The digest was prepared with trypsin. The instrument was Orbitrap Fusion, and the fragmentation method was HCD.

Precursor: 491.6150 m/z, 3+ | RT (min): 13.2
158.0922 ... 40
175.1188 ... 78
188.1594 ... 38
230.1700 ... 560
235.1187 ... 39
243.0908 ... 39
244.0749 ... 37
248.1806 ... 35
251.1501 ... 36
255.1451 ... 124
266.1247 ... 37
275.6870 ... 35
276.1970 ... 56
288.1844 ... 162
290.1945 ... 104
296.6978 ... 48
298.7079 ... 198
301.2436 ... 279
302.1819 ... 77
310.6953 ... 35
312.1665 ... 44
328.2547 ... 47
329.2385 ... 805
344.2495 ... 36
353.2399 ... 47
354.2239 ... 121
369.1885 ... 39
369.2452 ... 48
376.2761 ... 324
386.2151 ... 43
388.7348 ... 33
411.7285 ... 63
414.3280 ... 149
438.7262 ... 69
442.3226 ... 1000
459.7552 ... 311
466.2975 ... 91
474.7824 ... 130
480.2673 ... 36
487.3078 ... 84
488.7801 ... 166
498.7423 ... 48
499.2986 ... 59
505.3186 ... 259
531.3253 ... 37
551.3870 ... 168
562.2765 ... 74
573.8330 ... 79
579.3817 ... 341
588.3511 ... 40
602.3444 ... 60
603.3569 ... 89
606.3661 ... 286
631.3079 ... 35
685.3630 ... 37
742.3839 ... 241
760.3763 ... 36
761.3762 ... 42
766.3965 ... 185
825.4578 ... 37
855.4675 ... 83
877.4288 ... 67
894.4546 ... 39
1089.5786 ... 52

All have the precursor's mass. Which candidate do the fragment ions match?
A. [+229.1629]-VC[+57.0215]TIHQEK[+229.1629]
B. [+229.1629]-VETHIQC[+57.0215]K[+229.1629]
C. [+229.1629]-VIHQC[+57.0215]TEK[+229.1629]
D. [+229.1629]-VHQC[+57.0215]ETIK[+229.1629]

Choose C, [+229.1629]-VIHQC[+57.0215]TEK[+229.1629].

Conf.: 99%
Assignments: {"230.1700": "tag ion", "251.1501": "int(IH)", "266.1247": "int(HQ)", "290.1945": "b3^2", "301.2436": "a1", "329.2385": "b1", "354.2239": "b4^2", "376.2761": "y1", "414.3280": "a2", "438.7262": "y5-18^2", "442.3226": "b2", "487.3078": "y2-18", "505.3186": "y2", "551.3870": "a3", "579.3817": "b3", "588.3511": "y3-18", "606.3661": "y3", "766.3965": "y4", "877.4288": "y5-17", "894.4546": "y5"}
Likely interfering peptide: [+229.1629]-RPHIGGELGGPR, charge 3, m/z 492.29; its peaks: y1 175.1188, y4 386.2151, y5 499.2986, y7 685.3630, y8 742.3839, y9 855.4675, y11 1089.5786